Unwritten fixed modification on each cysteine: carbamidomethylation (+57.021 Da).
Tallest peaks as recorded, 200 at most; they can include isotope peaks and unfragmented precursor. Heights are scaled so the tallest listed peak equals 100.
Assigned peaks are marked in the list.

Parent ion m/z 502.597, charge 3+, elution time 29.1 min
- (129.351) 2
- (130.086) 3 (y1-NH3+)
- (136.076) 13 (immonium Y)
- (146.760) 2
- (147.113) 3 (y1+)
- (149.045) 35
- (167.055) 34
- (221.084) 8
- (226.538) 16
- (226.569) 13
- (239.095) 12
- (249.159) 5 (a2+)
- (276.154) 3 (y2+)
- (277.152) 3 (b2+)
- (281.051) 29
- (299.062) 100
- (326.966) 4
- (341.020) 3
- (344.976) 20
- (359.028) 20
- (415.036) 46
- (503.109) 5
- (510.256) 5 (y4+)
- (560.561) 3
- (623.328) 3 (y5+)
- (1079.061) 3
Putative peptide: IYNHQVQIYAEK (prob. 0.90)
Calculated mass: 1504.7674 Da | Species: Fervidobacterium gondwanense | Observed mass: 1504.769 Da

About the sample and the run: Organism: Fervidobacterium gondwanense DSM 13020. Digest: trypsin. Mass spectrometer used: Orbitrap Exploris 480.